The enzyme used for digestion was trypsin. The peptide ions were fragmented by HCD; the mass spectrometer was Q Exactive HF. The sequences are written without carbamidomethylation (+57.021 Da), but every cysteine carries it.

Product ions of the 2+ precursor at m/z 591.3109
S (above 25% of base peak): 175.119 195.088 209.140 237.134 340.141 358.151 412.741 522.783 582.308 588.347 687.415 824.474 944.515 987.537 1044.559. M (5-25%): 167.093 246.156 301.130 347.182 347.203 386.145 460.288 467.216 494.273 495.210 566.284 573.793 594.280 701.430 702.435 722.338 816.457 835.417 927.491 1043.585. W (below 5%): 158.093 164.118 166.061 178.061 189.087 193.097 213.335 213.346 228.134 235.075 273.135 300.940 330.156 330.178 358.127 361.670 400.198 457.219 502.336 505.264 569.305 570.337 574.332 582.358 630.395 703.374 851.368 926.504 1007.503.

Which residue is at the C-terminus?
It is arginine (R).

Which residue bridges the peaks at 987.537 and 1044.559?
Observed difference: 57.022. Matching residue: glycine (G). Residue mass: 57.021.

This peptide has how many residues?
10 residues long.

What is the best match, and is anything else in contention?
* HGYHVQITAR 0.99

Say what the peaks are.
175.119 y(1) | 246.156 y(2) | 347.203 y(3) | 460.288 y(4) | 588.347 y(5) | 687.415 y(6) | 824.474 y(7) | 412.741 y(7)++ | 987.537 y(8) | 494.273 y(8)++ | 1044.559 y(9) | 522.783 y(9)++ | 195.088 b(2) | 358.151 b(3) | 495.210 b(4) | 594.280 b(5) | 722.338 b(6) | 361.670 b(6)++ | 835.417 b(7) | 1007.503 b(9) | 158.093 y(1)-NH3 | 330.178 y(3)-NH3 | 570.337 y(5)-H2O | 340.141 b(3)-H2O | 167.093 a(2) | 330.156 a(3) | 467.216 a(4) | 566.284 a(5) | 582.308 prec-H2O++ | 209.140 HV-CO internal | 228.134 VQ internal | 237.134 HV internal | 273.135 YH-CO internal | 301.130 YH internal | 400.198 YHV internal | 457.219 GYHV internal

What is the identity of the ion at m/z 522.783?
You are looking at y(9)++ at m/z 522.783, which corresponds to the last 9 residues (GYHVQITAR), charge 2+.